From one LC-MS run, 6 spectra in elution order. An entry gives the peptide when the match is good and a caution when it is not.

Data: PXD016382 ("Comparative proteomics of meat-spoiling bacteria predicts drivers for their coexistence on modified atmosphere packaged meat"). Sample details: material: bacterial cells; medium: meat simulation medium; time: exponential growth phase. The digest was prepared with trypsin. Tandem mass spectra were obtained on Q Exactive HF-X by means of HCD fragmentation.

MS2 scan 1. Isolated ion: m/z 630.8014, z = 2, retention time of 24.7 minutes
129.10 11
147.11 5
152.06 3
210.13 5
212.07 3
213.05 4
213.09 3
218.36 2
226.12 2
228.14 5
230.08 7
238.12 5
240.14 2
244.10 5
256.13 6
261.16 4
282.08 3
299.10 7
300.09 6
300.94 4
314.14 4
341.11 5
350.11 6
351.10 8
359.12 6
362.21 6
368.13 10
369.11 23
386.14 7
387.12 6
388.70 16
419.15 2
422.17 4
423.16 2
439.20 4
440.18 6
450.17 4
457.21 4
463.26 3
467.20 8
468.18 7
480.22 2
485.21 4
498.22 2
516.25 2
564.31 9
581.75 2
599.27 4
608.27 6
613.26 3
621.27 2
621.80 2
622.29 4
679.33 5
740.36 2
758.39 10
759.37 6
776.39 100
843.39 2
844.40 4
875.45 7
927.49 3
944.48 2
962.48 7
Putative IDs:
* DNS[-18.0106]SVPDTTTNK	0.65
* DNSS[-18.0106]VPDTTTNK	0.20
Marked peaks for the first candidate:
129.10 11 y1-H2O
147.11 5 y1
152.06 3 ?
210.13 5 ?
212.07 3 b2-H2O
213.05 4 b2-NH3
213.09 3 int(PD)
218.36 2 ?
226.12 2 ?
228.14 5 ?
230.08 7 b2
238.12 5 int(S[-18.0106]SV-H2O)
240.14 2 ?
244.10 5 ?
256.13 6 int(S[-18.0106]SV)
261.16 4 y2
282.08 3 b3-NH3
299.10 7 b3
300.09 6 ?
300.94 4 ?
314.14 4 int(PDT)
341.11 5 ?
350.11 6 ?
351.10 8 ?
359.12 6 ?
362.21 6 y3
368.13 10 b4-H2O
369.11 23 b4-NH3
386.14 7 b4
387.12 6 ?
388.70 16 y7^2
419.15 2 ?
422.17 4 ?
423.16 2 ?
439.20 4 ?
440.18 6 ?
450.17 4 ?
457.21 4 a5
463.26 3 y4
467.20 8 b5-H2O
468.18 7 b5-NH3
480.22 2 ?
485.21 4 b5
498.22 2 ?
516.25 2 ?
564.31 9 y5
581.75 2 ?
599.27 4 ?
608.27 6 ?
613.26 3 ?
621.27 2 ?
621.80 2 precursor-H2O^2
622.29 4 precursor-NH3^2
679.33 5 y6
740.36 2 ?
758.39 10 ?
759.37 6 y7-NH3
776.39 100 y7
843.39 2 ?
844.40 4 ?
875.45 7 y8
927.49 3 ?
944.48 2 y9-H2O
962.48 7 y9

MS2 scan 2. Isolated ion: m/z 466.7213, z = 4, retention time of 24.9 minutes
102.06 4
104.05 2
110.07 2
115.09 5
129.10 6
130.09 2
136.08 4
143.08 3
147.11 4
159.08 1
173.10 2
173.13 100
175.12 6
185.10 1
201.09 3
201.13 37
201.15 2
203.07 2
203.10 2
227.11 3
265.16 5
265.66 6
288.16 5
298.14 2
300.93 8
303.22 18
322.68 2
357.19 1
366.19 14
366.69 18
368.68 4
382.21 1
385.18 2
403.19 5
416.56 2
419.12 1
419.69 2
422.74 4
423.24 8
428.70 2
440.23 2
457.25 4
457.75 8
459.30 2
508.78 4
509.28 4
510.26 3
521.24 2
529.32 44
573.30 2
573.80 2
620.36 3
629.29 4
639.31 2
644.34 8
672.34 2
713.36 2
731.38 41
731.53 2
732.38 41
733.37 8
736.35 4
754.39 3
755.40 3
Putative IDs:
* HKN[+0.9840]SAETSANSPEAYEK	0.75
Marked peaks:
102.06 4 imm(E)
104.05 2 ?
110.07 2 imm(H)
115.09 5 ?
129.10 6 y1-H2O
130.09 2 y1-NH3
136.08 4 imm(Y)
143.08 3 ?
147.11 4 y1
159.08 1 ?
173.10 2 ?
173.13 100 ?
175.12 6 ?
185.10 1 ?
201.09 3 ?
201.13 37 ?
201.15 2 ?
203.07 2 ?
203.10 2 ?
227.11 3 ?
265.16 5 ?
265.66 6 ?
288.16 5 ?
298.14 2 ?
300.93 8 ?
303.22 18 ?
322.68 2 ?
357.19 1 ?
366.19 14 ?
366.69 18 ?
368.68 4 y6^2
382.21 1 ?
385.18 2 b7^2
403.19 5 y7-H2O^2
416.56 2 ?
419.12 1 ?
419.69 2 b8-H2O^2
422.74 4 ?
423.24 8 ?
428.70 2 b8^2
440.23 2 ?
457.25 4 ?
457.75 8 ?
459.30 2 ?
508.78 4 ?
509.28 4 ?
510.26 3 y4
521.24 2 b10^2
529.32 44 ?
573.30 2 ?
573.80 2 ?
620.36 3 ?
629.29 4 ?
639.31 2 y5
644.34 8 ?
672.34 2 ?
713.36 2 ?
731.38 41 ?
731.53 2 ?
732.38 41 ?
733.37 8 ?
736.35 4 y6
754.39 3 ?
755.40 3 ?

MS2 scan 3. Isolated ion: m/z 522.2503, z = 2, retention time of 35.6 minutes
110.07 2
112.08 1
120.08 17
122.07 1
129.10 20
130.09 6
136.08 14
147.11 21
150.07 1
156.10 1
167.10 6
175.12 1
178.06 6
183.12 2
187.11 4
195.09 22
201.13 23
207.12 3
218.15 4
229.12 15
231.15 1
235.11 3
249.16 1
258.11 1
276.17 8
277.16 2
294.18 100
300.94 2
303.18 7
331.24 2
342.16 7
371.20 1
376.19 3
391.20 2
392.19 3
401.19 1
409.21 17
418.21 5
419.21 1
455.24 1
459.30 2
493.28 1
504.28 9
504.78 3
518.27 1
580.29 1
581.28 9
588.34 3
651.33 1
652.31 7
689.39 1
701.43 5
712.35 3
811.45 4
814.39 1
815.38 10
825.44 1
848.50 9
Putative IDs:
* DIYAYN[+0.9840]GAR	0.99
Marked peaks:
110.07 2 ?
112.08 1 ?
120.08 17 ?
122.07 1 ?
129.10 20 ?
130.09 6 ?
136.08 14 imm(Y)
147.11 21 ?
150.07 1 ?
156.10 1 ?
167.10 6 ?
175.12 1 y1
178.06 6 ?
183.12 2 ?
187.11 4 ?
195.09 22 ?
201.13 23 a2
207.12 3 ?
218.15 4 ?
229.12 15 b2
231.15 1 ?
235.11 3 ?
249.16 1 ?
258.11 1 ?
276.17 8 ?
277.16 2 ?
294.18 100 ?
300.94 2 ?
303.18 7 y3
331.24 2 ?
342.16 7 ?
371.20 1 ?
376.19 3 ?
391.20 2 ?
392.19 3 b3
401.19 1 y4-NH3
409.21 17 ?
418.21 5 y4
419.21 1 ?
455.24 1 ?
459.30 2 ?
493.28 1 ?
504.28 9 ?
504.78 3 ?
518.27 1 ?
580.29 1 ?
581.28 9 y5
588.34 3 ?
651.33 1 ?
652.31 7 y6
689.39 1 ?
701.43 5 ?
712.35 3 ?
811.45 4 ?
814.39 1 ?
815.38 10 y7
825.44 1 ?
848.50 9 ?

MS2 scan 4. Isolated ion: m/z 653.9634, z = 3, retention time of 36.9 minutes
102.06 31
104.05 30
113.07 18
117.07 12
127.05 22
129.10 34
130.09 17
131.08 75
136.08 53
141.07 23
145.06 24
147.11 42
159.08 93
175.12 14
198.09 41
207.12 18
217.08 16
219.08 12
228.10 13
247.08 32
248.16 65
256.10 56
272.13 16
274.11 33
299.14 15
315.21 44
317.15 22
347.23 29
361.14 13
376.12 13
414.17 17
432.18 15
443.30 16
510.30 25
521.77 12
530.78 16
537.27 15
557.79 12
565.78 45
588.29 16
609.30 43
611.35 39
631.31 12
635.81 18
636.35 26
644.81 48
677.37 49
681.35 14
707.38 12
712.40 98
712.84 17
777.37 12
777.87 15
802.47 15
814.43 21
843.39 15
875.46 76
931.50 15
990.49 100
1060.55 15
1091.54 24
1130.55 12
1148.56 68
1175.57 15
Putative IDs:
* GSEMEYM[+15.9949]TAQHPLYER as its M+2 isotope	0.99
Marked peaks:
102.06 31 imm(E)
104.05 30 imm(M)
113.07 18 ?
117.07 12 a2
127.05 22 b2-H2O
129.10 34 ?
130.09 17 ?
131.08 75 ?
136.08 53 imm(Y)
141.07 23 ?
145.06 24 b2
147.11 42 ?
159.08 93 ?
175.12 14 y1
198.09 41 ?
207.12 18 ?
217.08 16 ?
219.08 12 ?
228.10 13 ?
247.08 32 ?
248.16 65 ?
256.10 56 b3-H2O
272.13 16 ?
274.11 33 b3
299.14 15 ?
315.21 44 ?
317.15 22 ?
347.23 29 ?
361.14 13 ?
376.12 13 ?
414.17 17 ?
432.18 15 ?
443.30 16 ?
510.30 25 ?
521.77 12 ?
530.78 16 ?
537.27 15 ?
557.79 12 y9^2
565.78 45 ?
588.29 16 ?
609.30 43 ?
611.35 39 ?
631.31 12 y10^2
635.81 18 ?
636.35 26 ?
644.81 48 ?
677.37 49 y5
681.35 14 ?
707.38 12 ?
712.40 98 ?
712.84 17 y11^2
777.37 12 y12^2
777.87 15 y12^2 13C
802.47 15 ?
814.43 21 y6
843.39 15 ?
875.46 76 ?
931.50 15 ?
990.49 100 ?
1060.55 15 ?
1091.54 24 ?
1130.55 12 ?
1148.56 68 ?
1175.57 15 ?

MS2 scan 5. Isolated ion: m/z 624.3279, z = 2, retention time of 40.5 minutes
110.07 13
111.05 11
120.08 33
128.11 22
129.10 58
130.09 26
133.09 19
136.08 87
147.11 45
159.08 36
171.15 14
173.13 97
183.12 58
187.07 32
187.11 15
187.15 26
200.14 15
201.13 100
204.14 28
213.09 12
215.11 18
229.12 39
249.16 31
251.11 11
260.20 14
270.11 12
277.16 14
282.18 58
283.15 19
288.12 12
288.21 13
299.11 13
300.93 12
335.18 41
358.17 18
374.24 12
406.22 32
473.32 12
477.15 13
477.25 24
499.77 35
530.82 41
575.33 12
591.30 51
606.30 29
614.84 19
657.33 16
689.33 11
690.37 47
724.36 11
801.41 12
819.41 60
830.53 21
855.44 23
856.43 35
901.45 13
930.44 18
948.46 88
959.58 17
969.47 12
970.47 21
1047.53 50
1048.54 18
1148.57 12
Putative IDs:
* VTVEEVNAAM[+57.0215]K	0.70
Marked peaks:
110.07 13 ?
111.05 11 ?
120.08 33 ?
128.11 22 ?
129.10 58 y1-H2O
130.09 26 y1-NH3
133.09 19 ?
136.08 87 ?
147.11 45 y1
159.08 36 ?
171.15 14 ?
173.13 97 a2
183.12 58 b2-H2O
187.07 32 ?
187.11 15 ?
187.15 26 ?
200.14 15 ?
201.13 100 b2
204.14 28 ?
213.09 12 ?
215.11 18 ?
229.12 39 int(VE)
249.16 31 ?
251.11 11 ?
260.20 14 ?
270.11 12 ?
277.16 14 ?
282.18 58 b3-H2O
283.15 19 ?
288.12 12 ?
288.21 13 ?
299.11 13 ?
300.93 12 ?
335.18 41 y2
358.17 18 int(VEE)
374.24 12 ?
406.22 32 y3
473.32 12 ?
477.15 13 ?
477.25 24 y4
499.77 35 ?
530.82 41 ?
575.33 12 ?
591.30 51 y5
606.30 29 ?
614.84 19 ?
657.33 16 ?
689.33 11 ?
690.37 47 y6
724.36 11 ?
801.41 12 y7-H2O
819.41 60 y7
830.53 21 ?
855.44 23 ?
856.43 35 ?
901.45 13 ?
930.44 18 y8-H2O
948.46 88 y8
959.58 17 ?
969.47 12 ?
970.47 21 ?
1047.53 50 y9
1048.54 18 ?
1148.57 12 y10

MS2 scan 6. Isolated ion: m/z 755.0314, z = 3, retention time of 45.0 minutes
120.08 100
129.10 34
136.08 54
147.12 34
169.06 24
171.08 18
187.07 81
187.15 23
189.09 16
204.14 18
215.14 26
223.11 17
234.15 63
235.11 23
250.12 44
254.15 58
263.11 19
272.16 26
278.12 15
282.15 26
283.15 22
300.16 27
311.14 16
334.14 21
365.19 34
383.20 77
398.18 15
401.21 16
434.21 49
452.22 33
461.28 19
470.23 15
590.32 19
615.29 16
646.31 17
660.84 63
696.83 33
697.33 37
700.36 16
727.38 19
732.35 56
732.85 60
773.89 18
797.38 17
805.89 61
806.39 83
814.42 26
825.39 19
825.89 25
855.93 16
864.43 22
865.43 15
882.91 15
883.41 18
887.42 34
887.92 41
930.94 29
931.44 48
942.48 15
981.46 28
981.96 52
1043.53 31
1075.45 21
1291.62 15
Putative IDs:
* EGITSYFATTM[+15.9949]TQSHENISK as its M+2 isotope	0.99
Marked peaks:
120.08 100 imm(F)
129.10 34 y1-H2O
136.08 54 imm(Y)
147.12 34 y1
169.06 24 b2-H2O
171.08 18 int(TS-H2O)
187.07 81 b2
187.15 23 int(IT-CO)
189.09 16 int(TS)
204.14 18 ?
215.14 26 int(IT)
223.11 17 ?
234.15 63 y2
235.11 23 ?
250.12 44 ?
254.15 58 ?
263.11 19 ?
272.16 26 a3
278.12 15 ?
282.15 26 b3-H2O
283.15 22 int(YF-CO)
300.16 27 b3
311.14 16 int(YF)
334.14 21 ?
365.19 34 ?
383.20 77 b4-H2O
398.18 15 int(SYF)
401.21 16 b4
434.21 49 ?
452.22 33 ?
461.28 19 y4
470.23 15 b5-H2O
590.32 19 y5
615.29 16 ?
646.31 17 y11^2
660.84 63 ?
696.83 33 y12^2
697.33 37 y12^2 13C
700.36 16 y13-CH4SO^2
727.38 19 y6
732.35 56 y13^2
732.85 60 y13^2 13C
773.89 18 y14-CH4SO^2
797.38 17 y7-NH3
805.89 61 y14^2
806.39 83 y14^2 13C
814.42 26 y7
825.39 19 ?
825.89 25 ?
855.93 16 ?
864.43 22 ?
865.43 15 ?
882.91 15 ?
883.41 18 ?
887.42 34 y15^2
887.92 41 y15^2 13C
930.94 29 y16^2
931.44 48 y16^2 13C
942.48 15 y8
981.46 28 y17^2
981.96 52 y17^2 13C
1043.53 31 y9
1075.45 21 ?
1291.62 15 y11